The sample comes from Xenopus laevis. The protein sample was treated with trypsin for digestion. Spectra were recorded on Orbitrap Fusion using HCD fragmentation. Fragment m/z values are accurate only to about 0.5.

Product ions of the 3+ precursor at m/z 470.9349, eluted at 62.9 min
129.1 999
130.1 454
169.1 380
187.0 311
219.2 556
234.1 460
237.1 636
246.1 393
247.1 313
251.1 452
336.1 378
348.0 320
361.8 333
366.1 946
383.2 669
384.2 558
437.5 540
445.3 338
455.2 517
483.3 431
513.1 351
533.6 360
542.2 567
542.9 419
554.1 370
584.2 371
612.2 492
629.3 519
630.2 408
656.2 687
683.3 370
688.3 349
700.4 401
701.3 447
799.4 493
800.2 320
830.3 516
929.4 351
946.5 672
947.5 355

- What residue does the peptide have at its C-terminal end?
  K (lysine).

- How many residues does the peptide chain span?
  Residue count: 12.

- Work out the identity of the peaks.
  246.1 y2+; 383.2 y3+; 629.3 y5+; 700.4 y6+; 799.4 y7+; 946.5 y8+; 542.2 y9++; 656.2 y11++; 612.2 b5+; 929.4 b8+; 129.1 y1-H2O+; 187.0 a2+; 800.2 y7+ M+1; 947.5 y8+ M+1

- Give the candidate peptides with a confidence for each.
  - VDLHFVAFVHVK (prob. 99%)

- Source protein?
  Ubiquitin carboxyl-terminal hydrolase (uchl3.L, Q5XHE2), residues 166 to 177.

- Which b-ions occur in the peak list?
  b5 and b8.

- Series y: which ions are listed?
  y2, y3, y5, y6, y7, y8, y9 and y11.